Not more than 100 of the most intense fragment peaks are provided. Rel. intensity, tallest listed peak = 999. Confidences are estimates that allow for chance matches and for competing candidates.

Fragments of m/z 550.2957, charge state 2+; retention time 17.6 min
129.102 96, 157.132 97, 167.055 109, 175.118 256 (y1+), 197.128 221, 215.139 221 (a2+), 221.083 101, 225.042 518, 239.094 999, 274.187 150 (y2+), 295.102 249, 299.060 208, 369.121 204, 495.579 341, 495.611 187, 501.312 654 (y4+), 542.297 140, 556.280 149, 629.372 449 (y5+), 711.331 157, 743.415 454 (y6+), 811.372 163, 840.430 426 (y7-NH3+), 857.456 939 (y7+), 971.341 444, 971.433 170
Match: ELNNQNIVR
ID confidence: 99%
Modified residues: none
Molecular formula: C45H78N16O16
Calculated mass: 1098.5782 Da
Error: -1.2 ppm
Explained intensity: 44%
Bond coverage: 6 of 8
Taxon: Spironucleus salmonicida
Measured neutral mass: 1098.577 Da
Order not shown by the fragments: E1-L2, N6-I7

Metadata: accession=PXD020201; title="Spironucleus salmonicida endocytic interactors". The material is from Spironucleus salmonicida. Protease: trypsin. The peptides were measured on Orbitrap Fusion Lumos.